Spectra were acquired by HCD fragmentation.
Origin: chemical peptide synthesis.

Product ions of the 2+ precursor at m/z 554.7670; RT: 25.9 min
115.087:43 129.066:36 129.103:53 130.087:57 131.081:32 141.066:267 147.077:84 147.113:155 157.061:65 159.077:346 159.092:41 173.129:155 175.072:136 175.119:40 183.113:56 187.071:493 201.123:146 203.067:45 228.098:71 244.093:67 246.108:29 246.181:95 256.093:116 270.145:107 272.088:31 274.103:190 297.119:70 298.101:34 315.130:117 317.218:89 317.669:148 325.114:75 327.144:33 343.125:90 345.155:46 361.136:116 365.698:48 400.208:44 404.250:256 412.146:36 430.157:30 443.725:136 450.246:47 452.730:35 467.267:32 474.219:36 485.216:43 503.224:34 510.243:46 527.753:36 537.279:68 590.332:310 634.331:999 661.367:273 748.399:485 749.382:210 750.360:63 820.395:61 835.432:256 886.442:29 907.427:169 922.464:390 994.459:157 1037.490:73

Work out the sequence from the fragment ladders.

The precursor at m/z 554.7670 with charge 2+ has a neutral mass of 1107.519 Da.

Starting from water plus a proton (19.018), the y series reads from the C-terminus:
y1 147.113: +128.095 = K
y2 246.181: +99.068 = V
y3 317.218: +71.037 = A
y4 404.250: +87.032 = S
y5 590.332: +186.082 = W
y6 661.367: +71.035 = A
y7 748.399: +87.032 = S
y8 835.432: +87.033 = S
y9 922.464: +87.032 = S
y10 1037.490: +115.026 = D
Subtracting the last y ion from MH+: 71.04 = A

b series, reading in from the N-terminus, initial value a proton (1.007):
b 187.071: +186.064 = a gap (could be W, or A + D, or E + G, in either order)
b 274.103: +87.032 = S
b 361.136: +87.033 = S

The peptide comes out as ADSSSAWSAVK, calculated mass 1107.520 Da.

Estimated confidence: 0.99
Explained peaks: 129.103 y1-H2O+ | 130.087 y1-NH3+ | 147.077 int. SS-CO | 147.113 y1+ | 157.061 int. SS-H2O | 159.077 a2+ | 159.092 imm W | 175.072 int. SS | 187.071 b2+ | 203.067 int. DS | 246.108 a3+ | 246.181 y2+ | 256.093 b3-H2O+ | 274.103 b3+ | 317.218 y3+ | 327.144 int. SAW-H2O | 343.125 b4-H2O+ | 345.155 int. SAW | 361.136 b4+ | 365.698 y7-H2O++ | 404.250 y4+ | 430.157 b5-H2O+ | 452.730 y9-H2O++ | 510.243 y10-H2O++ | 590.332 y5+ | 661.367 y6+ | 748.399 y7+ | 835.432 y8+ | 922.464 y9+ | 1037.490 y10+
Another precursor seems to contribute: ISSADPSGAFR (2+), giving 175.119 y1+ | 201.123 b2+ | 450.246 y4+ | 474.219 b5+ | 537.279 y5+ | 634.331 y6+ | 820.395 y8+ | 907.427 y9+ | 994.459 y10+